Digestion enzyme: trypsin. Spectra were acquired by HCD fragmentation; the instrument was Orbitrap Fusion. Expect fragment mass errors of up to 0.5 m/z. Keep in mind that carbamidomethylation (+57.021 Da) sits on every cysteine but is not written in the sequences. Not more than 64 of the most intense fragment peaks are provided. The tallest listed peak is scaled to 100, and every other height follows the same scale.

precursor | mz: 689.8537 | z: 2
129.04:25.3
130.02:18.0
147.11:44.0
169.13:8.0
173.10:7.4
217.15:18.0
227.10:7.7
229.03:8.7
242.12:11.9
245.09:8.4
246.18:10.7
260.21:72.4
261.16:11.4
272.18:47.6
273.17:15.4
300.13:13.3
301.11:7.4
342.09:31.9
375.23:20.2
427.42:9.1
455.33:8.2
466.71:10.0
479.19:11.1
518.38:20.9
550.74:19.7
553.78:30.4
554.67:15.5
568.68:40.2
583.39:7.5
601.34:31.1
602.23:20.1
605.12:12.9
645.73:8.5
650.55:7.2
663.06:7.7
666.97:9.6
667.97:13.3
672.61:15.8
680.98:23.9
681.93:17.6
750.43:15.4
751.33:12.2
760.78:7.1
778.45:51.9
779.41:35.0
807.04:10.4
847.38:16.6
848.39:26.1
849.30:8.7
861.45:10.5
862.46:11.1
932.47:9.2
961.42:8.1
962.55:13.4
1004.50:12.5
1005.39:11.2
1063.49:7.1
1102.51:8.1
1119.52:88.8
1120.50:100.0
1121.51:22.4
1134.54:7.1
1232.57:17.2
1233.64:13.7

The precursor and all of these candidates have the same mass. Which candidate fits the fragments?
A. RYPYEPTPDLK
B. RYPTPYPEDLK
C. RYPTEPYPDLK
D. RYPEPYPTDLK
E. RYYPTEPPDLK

B, i.e. RYPTPYPEDLK. b and y ions matched: 7 for A, 12 for B, 9 for C, 7 for D and 7 for E.

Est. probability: 0.99
Peaks accounted for: 129.04 a1 or y1-H2O; 147.11 y1; 242.12 y2-H2O; 260.21 y2; 375.23 y3; 518.38 b4; 583.39 y5-H2O; 601.34 y5; 680.98 parent-H2O(2+); 750.43 a6; 778.45 b6; 861.45 y7; 962.55 y8; 1004.50 b8; 1102.51 b9-NH3; 1119.52 b9; 1232.57 b10; 1233.64 b10+i